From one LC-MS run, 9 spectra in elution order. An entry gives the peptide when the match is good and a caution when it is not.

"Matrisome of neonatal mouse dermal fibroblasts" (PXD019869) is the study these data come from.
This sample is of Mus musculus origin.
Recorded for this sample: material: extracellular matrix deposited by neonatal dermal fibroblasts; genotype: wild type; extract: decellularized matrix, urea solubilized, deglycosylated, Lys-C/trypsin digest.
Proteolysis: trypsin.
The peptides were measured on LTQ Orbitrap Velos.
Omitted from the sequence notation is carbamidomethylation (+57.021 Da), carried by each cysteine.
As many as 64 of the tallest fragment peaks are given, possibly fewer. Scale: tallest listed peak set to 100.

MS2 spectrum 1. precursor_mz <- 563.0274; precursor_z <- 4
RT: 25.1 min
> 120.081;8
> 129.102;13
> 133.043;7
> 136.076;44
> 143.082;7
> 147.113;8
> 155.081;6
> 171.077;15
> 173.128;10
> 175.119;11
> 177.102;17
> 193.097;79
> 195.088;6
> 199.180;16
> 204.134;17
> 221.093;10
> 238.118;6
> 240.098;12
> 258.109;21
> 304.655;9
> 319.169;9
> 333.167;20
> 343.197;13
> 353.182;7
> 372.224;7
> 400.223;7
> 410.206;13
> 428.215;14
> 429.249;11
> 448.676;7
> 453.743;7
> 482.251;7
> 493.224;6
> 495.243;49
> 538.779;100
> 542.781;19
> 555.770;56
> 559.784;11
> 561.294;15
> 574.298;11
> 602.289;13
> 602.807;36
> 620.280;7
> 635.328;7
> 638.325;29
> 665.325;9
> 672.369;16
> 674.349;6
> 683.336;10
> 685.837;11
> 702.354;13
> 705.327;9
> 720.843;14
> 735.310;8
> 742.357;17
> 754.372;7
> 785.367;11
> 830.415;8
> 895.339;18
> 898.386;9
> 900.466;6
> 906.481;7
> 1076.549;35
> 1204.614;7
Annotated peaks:
mz,ion
147.113,y1 +K
204.134,y2 +G
372.224,y4 +PA
429.249,y5 +G
672.369,y8 +GSV
906.481,y10 +PH
453.743,y10^2+
482.251,y11^2+ +G
1076.549,y12 +P[+15.9949]
538.779,y12^2+
574.298,y13^2+ +A
1204.614,y14 +G
602.807,y14^2+
638.325,y15^2+ +A
702.354,y17^2+ +GA
221.093,b2 +GY
129.102,y1-H2O
665.325,y16-NH3^2+
193.097,a2
143.082,int(AA)
155.081,int(GP)
171.077,int(P[+15.9949]G)
195.088,int(HG)
240.098,int(P[+15.9949]GS-H2O)
258.109,int(P[+15.9949]GS)
428.215,int(P[+15.9949]GSIG)
136.076,Imm-Y
Plausible peptides:
* GYP[+15.9949]GSIGPTGAAGAP[+15.9949]GPHGSVGPAGK (prob. 0.65)

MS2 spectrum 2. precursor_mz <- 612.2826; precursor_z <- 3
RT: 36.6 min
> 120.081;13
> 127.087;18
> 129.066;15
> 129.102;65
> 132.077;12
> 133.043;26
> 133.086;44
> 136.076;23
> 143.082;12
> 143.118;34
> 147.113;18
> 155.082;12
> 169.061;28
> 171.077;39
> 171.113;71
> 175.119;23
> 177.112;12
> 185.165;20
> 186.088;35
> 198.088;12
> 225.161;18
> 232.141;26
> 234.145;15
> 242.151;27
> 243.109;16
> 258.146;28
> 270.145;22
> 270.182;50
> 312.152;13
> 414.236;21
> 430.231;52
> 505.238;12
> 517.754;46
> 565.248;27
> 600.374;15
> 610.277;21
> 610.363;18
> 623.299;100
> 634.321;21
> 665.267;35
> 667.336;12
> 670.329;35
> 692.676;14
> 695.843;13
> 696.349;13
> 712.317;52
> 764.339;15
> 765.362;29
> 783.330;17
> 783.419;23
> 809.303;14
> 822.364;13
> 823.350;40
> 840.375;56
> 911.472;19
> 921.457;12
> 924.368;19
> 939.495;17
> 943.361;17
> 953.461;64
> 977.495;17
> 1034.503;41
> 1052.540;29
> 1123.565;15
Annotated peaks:
mz,ion
175.119,y1 +R
232.141,y2 +G
505.238,y5 +TGN[+0.9840]
665.267,y6 +C
764.339,y7 +V
924.368,y8 +C
670.329,b6
783.419,b7 +L
911.472,b8 +Q
133.043,Imm-C(cam)
Plausible peptides:
* DNRGNLLQCVCTGN[+0.9840]GR (prob. 0.85)
PTMs: deamidation on N14
Error: +2.7 ppm
Bond coverage: 8 of 15
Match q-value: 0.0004
Order not shown by the fragments: D1-L6, T12-N14

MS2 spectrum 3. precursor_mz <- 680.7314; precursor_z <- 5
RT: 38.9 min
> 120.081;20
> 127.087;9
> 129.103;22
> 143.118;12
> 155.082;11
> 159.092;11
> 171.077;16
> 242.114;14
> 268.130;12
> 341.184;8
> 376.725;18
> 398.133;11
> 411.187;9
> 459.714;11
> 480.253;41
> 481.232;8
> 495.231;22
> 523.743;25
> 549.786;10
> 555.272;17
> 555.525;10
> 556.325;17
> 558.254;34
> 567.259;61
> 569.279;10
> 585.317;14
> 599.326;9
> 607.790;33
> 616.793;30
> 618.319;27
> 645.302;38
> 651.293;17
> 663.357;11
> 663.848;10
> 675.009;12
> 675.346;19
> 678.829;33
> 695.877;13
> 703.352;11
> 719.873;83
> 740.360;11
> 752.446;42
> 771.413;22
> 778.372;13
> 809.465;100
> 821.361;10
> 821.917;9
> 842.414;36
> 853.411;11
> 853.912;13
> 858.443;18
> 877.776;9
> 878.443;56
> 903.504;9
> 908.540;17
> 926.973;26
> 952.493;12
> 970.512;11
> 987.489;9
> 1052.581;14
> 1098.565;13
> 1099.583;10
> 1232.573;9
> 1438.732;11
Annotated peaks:
mz,ion
585.317,y6
842.414,y9 +GEA
970.512,y10 +K
1098.565,y12 +GA
549.786,y12^2+
599.326,y13^2+ +V
663.357,y15^2+ +GA
1438.732,y16 +P[+15.9949]
719.873,y16^2+
480.253,y16^3+
821.917,y18^2+ +GF
878.443,y19^2+ +P[+15.9949]
926.973,y20^2+ +P
618.319,y20^3+
703.352,y23^3+ +PTG
952.493,y10-H2O
398.133,b5-NH3
242.114,int(P[+15.9949]GA)
268.130,int(GPP[+15.9949])
341.184,int(P[+15.9949]GAV)
120.081,Imm-F
Plausible peptides:
* GNDGAVGAAGPP[+15.9949]GPTGPTGPP[+15.9949]GFP[+15.9949]GAVGAKGEAGPQGAR (prob. 0.30)

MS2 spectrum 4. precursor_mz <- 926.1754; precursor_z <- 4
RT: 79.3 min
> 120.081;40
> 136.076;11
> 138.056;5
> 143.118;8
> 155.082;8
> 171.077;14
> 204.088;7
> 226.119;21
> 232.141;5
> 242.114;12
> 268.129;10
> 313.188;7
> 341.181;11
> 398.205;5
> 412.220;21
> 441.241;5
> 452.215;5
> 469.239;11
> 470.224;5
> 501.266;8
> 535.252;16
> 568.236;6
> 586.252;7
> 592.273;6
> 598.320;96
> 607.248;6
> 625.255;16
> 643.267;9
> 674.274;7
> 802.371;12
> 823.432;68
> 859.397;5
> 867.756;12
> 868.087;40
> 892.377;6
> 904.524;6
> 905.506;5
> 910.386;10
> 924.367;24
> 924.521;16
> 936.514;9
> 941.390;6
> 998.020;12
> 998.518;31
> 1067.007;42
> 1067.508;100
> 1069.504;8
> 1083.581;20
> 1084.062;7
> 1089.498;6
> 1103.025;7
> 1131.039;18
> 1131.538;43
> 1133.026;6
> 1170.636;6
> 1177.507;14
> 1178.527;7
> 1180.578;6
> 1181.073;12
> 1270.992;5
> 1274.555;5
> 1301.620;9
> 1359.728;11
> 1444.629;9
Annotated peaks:
mz,ion
501.266,y4
598.320,y5 +P
823.432,y7 +PQ
412.220,y7^2+
936.514,y8 +L
1083.581,y9 +F
1170.636,y10 +S
586.252,b7
643.267,b8 +G
910.386,b11 +PP[+15.9949]G
1177.507,b14 +PP[+15.9949]G
1274.555,b15 +P
1444.629,b17 +P[+15.9949]G
568.236,b7-H2O
625.255,b8-H2O
892.377,b11-H2O
226.119,int(GPA)
242.114,int(SGP)
268.129,int(GPP[+15.9949])
452.215,int(PPQE)
535.252,int(PP[+15.9949]GPP[+15.9949]G)
120.081,Imm-F
136.076,Imm-Y
Plausible peptides:
* TGDSGPAGPP[+15.9949]GPP[+15.9949]GPP[+15.9949]GP[+15.9949]PGPPSGGYDFSFLPQPPQEK (prob. 0.15)
* TGDSGPAGP[+15.9949]PGPP[+15.9949]GPP[+15.9949]GPP[+15.9949]GPPSGGYDFSFLPQPPQEK (prob. 0.15)

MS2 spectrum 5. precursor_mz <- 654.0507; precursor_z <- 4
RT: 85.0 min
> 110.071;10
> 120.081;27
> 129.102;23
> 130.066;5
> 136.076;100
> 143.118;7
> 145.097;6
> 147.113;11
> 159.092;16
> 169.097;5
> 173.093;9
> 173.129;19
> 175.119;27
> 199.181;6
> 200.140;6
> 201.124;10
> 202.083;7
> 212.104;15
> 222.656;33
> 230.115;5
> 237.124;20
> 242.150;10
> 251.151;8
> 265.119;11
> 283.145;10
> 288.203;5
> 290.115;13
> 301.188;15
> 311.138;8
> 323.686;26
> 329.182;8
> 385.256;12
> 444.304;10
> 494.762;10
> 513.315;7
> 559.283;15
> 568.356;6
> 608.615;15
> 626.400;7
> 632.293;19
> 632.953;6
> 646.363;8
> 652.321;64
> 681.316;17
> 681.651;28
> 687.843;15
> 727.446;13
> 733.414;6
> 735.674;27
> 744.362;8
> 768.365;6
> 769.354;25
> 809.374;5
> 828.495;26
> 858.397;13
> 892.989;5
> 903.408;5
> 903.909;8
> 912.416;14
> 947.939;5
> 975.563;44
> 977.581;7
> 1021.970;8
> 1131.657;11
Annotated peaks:
mz,ion
175.119,y1 +R
444.304,y3 +IR
222.656,y3^2+
646.363,y5 +SD
323.686,y5^2+
494.762,y8^2+ +NLD
559.283,y9^2+ +E
652.321,y10^2+ +W
687.843,y11^2+ +A
912.416,y15^2+
608.615,y15^3+
947.939,y16^2+ +A
632.293,y16^3+
681.316,y17^3+ +F
735.674,y18^3+ +Y
769.354,y19^3+ +T
744.362,y6-NH3
903.408,y15-H2O^2+
903.909,y15-NH3^2+
290.115,b3-H2O
169.097,int(AP)
202.083,int(SN)
237.124,int(YT-CO)
265.119,int(YT)
283.145,int(YF-CO)
311.138,int(YF)
120.081,Imm-F
136.076,Imm-Y
159.092,Imm-W
681.651,y17^3+ M+1
Plausible peptides:
* GSYTYFAPSNEAWENLDSDIRR plus a sodium ion in place of a proton (+21.982 Da), site not determined (prob. 0.90)

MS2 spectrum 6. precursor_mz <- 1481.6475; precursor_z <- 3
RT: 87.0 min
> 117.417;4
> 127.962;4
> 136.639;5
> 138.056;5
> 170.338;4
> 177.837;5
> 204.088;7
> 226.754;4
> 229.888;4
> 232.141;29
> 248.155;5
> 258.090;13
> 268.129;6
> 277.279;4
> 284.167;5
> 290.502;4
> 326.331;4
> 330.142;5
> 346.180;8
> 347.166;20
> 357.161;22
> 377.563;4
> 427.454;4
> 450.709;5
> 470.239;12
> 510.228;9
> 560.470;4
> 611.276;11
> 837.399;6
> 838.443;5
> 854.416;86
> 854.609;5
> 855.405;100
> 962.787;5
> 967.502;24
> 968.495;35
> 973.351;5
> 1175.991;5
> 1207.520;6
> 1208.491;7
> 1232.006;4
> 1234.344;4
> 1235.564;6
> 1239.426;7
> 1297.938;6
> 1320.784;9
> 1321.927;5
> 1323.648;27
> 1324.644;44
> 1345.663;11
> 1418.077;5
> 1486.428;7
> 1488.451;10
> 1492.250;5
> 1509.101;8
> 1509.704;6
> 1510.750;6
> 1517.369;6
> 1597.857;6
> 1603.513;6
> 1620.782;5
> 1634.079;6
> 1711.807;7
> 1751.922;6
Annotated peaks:
mz,ion
232.141,y2 +GR
347.166,y3 +N[+0.9840]
510.228,y4 +Y
611.276,y5 +T
855.405,y7 +PF
968.495,y8 +L
1324.644,y11 +PCV
1711.807,y15
330.142,y3-NH3
837.399,y7-H2O
346.180,int(PFT)
357.161,int(PCV)
Plausible peptides:
* QMLCTCLGNGVSCQETAVTQTYGGNSNGEPCVLPFTYN[+0.9840]GR selected as M+1 (prob. 0.30)
* QMLCTCLGN[+0.9840]GVSCQETAVTQTYGGNSNGEPCVLPFTYN[+0.9840]GR (prob. 0.20)

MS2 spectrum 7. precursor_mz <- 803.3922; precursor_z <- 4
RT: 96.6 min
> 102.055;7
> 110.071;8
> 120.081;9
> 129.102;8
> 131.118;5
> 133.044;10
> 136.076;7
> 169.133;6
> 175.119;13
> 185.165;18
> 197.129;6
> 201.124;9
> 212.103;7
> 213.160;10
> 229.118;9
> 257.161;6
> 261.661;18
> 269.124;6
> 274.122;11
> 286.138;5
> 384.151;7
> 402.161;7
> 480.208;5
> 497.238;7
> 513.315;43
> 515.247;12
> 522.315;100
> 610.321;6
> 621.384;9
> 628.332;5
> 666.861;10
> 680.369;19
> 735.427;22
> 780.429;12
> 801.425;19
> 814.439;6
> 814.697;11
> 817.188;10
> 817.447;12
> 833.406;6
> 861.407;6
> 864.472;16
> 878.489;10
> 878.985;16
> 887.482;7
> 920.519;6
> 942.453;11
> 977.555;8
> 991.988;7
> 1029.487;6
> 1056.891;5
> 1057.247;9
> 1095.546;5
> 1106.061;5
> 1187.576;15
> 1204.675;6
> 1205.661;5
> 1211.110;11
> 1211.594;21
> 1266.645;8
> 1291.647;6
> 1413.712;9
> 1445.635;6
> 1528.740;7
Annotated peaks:
mz,ion
175.119,y1 +R
522.315,y4 +PHL
261.661,y4^2+
621.384,y5 +V
735.427,y6 +N
864.472,y7 +E
977.555,y8 +L
1266.645,y11 +SSD
1413.712,y12 +F
1528.740,y13 +D
833.406,y14^2+ +H
942.453,y16^2+ +AF
991.988,y17^2+ +V
1211.110,y21^2+
229.118,b2 +IN[+0.9840]
286.138,b3 +G
515.247,b5 +TQ
628.332,b6 +I
497.238,b5-H2O
610.321,b6-H2O
201.124,a2
169.133,int(VP-CO)
185.165,int(LV-CO)
197.129,int(VP)
212.103,int(PN)
213.160,int(LV)
274.122,int(IC)
402.161,int(N[+0.9840]GTQ)
102.055,Imm-E
110.071,Imm-H
120.081,Imm-F
133.044,Imm-C(cam)
Plausible peptides:
* IN[+0.9840]GTQICPNNLVAFHDFSSDLENVPHLR selected as M+2 (prob. 0.90)
PTMs: deamidation on N2
Bond coverage: 17 of 27
Order not shown by the fragments: I1-N2, T4-Q5, P8-L11, A13-F14, S18-D20, P25-L27

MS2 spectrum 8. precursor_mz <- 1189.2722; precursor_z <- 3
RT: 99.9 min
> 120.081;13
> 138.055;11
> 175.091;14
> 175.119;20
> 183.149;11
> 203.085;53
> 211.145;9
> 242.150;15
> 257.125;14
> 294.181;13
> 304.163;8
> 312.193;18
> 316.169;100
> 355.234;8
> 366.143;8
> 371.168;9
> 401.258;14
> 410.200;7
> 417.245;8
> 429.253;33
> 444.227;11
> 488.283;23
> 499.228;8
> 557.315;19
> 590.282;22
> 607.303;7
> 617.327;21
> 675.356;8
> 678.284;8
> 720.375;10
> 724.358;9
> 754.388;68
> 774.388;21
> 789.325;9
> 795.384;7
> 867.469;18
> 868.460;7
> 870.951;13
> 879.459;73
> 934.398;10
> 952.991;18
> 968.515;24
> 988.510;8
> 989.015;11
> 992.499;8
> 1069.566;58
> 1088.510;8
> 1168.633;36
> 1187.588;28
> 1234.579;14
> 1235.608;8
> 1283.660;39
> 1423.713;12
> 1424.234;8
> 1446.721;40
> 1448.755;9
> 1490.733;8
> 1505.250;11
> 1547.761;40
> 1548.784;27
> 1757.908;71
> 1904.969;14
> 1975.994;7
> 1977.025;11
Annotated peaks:
mz,ion
175.119,y1 +R
304.163,y2 +E
417.245,y3 +L
488.283,y4 +A
617.327,y5 +E
754.388,y6 +H
867.469,y7 +I
968.515,y8 +T
1069.566,y9 +T
1168.633,y10 +V
1283.660,y11 +N[+0.9840]
1446.721,y12 +Y
1547.761,y13 +T
774.388,y13^2+
1757.908,y15 +PL
879.459,y15^2+
952.991,y16^2+ +F
988.510,y17^2+ +A
203.085,b2 +MA
316.169,b3 +L
429.253,b4 +L
557.315,b5 +Q
720.375,b6 +Y
1234.579,b11
870.951,y15-NH3^2+
1088.510,b10-H2O
175.091,a2
401.258,a4
183.149,int(PL-CO)
211.145,int(PL)
242.150,int(LQ)
257.125,int(QQ)
294.181,int(PLT-H2O)
312.193,int(PLT)
355.234,int(LLQ)
371.168,int(QNQ)
499.228,int(QNQQ)
590.282,int(PLTYN[+0.9840])
120.081,Imm-F
989.015,y17^2+ M+1
Plausible peptides:
* MALLQYGSQNQQQVAFPLTYN[+0.9840]VTTIHEALER selected as M+1 (prob. 0.70)
* MALLQYGSQNQQQ[+0.9840]VAFPLTYN[+0.9840]VTTIHEALER (prob. 0.05)
* MALLQYGSQNQQ[+0.9840]QVAFPLTYN[+0.9840]VTTIHEALER (prob. 0.05)

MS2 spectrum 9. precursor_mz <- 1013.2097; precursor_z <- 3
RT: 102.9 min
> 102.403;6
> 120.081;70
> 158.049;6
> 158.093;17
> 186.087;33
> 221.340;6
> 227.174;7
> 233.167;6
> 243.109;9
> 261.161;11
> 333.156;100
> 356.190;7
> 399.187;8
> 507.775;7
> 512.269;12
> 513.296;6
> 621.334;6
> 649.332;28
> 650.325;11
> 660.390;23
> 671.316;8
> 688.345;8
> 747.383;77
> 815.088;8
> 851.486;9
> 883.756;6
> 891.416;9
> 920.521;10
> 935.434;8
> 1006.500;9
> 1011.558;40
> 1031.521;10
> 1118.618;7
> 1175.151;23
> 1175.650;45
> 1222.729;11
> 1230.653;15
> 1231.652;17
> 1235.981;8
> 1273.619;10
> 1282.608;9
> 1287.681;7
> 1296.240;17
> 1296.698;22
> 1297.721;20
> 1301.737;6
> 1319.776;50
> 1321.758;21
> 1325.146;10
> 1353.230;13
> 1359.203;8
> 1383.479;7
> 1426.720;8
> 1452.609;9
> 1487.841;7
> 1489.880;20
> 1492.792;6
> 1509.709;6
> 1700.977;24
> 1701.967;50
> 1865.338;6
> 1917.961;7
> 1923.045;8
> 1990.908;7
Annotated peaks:
mz,ion
1222.729,y10
1319.776,y11 +P
660.390,y11^2+
1489.880,y13 +GL
1701.967,y15 +PN[+0.9840]
851.486,y15^2+
1175.650,y21^2+
1296.698,y23^2+ +NQ
1353.230,y24^2+ +I
186.087,b2 +NA
333.156,b3 +F
688.345,b6 +INQ
1118.618,y20-NH3^2+
1287.681,y23-H2O^2+
671.316,b6-NH3
158.093,a2
227.174,int(II)
233.167,int(FI-CO)
243.109,int(NQ)
261.161,int(FI)
399.187,int(PTAE)
512.269,int(PTAEL)
649.332,int(PTAELH)
120.081,Imm-F
Plausible peptides:
* NAFINQPTAELHPN[+0.9840]GLPPSYTIILLFR (prob. 0.90)
PTMs: deamidation on N14
Error: -0.0 ppm
Bond coverage: 8 of 26
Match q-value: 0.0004
Order not shown by the fragments: N1-A2, N5-Q6, P7-H12, P13-N14, G15-L16, P18-R27